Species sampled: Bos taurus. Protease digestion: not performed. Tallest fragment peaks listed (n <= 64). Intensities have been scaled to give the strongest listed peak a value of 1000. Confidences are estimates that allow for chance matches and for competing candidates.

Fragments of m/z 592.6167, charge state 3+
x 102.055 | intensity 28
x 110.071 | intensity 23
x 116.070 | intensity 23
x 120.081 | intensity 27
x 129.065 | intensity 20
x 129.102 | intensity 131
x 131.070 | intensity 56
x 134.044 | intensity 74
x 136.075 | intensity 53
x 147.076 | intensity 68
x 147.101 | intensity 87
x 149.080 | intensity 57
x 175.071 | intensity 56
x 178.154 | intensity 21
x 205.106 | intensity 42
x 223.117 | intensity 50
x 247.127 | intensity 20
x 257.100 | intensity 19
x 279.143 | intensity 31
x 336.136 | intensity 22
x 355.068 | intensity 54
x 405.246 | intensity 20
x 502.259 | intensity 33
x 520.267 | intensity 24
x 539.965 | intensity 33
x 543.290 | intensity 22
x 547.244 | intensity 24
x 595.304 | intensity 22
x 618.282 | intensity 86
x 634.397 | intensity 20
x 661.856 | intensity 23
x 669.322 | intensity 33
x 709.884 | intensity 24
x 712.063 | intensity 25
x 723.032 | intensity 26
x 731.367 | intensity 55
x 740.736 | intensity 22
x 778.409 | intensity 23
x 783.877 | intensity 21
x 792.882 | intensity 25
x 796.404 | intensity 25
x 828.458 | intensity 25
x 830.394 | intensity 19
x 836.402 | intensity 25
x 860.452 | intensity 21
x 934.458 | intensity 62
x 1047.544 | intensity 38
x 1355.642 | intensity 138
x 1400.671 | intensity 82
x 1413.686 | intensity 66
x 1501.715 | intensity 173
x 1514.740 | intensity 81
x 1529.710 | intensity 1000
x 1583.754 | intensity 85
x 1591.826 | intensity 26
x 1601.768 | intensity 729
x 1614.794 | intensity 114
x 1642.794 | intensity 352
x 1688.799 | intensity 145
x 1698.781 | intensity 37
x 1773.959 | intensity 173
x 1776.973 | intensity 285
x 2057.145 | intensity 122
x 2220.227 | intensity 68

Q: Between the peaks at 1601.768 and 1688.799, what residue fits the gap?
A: Delta = 87.031; match: serine (S) (residue mass 87.032).

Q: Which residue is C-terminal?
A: Residue: aspartate (D).

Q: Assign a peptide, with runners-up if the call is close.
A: SSSTFRCFTRVQELD [99%]

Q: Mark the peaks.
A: 102.055: imm E, 120.081: imm F, 134.044: y1, 147.076: a2, 175.071: b2, 247.127: y2, 792.882: y13-NH3++, 860.452: y7, 1400.671: b12, 1413.686: y11, 1501.715: a13, 1514.740: y12, 1529.710: b13, 1583.754: y13-H2O, 1601.768: y13, 1614.794: a14, 1642.794: b14, 1688.799: y14

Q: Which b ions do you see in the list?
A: b2, b12, b13 and b14.

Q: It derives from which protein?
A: CD180 antigen (CD180, F1MFI2), residues 290 to 304.

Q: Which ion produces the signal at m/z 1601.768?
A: Identity of m/z 1601.768: y13 - the last 13 residues (STFRCFTRVQELD), charge 1+.